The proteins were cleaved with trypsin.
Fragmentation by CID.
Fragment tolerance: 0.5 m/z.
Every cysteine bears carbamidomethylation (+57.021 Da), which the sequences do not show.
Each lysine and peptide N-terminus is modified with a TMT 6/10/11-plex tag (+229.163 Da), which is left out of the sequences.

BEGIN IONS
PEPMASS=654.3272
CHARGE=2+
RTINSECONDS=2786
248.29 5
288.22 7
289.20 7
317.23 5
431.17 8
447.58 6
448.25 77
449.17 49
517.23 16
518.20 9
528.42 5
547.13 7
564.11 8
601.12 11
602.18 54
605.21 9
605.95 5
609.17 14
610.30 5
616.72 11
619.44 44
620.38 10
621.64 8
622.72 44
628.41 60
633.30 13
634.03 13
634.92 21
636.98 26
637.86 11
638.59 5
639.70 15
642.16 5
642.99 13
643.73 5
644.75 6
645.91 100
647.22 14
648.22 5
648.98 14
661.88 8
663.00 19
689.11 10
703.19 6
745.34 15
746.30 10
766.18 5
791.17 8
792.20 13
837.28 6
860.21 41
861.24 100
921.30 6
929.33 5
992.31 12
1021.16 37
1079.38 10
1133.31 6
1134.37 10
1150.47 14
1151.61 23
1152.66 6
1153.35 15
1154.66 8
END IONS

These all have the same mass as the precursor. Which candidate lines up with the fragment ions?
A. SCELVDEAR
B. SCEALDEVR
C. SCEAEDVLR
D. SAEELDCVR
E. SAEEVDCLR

Choice E (SAEEVDCLR). Matches among the b and y ions: 3 for A, 4 for B, 5 for C, 6 for D and 10 for E.

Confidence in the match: 98%
Annotated peaks: 288.22 -> y2, 317.23 -> b1, 431.17 -> y3-17, 448.25 -> y3, 517.23 -> b3, 628.41 -> b4-18, 745.34 -> b5, 791.17 -> y6, 860.21 -> b6, 1133.31 -> b8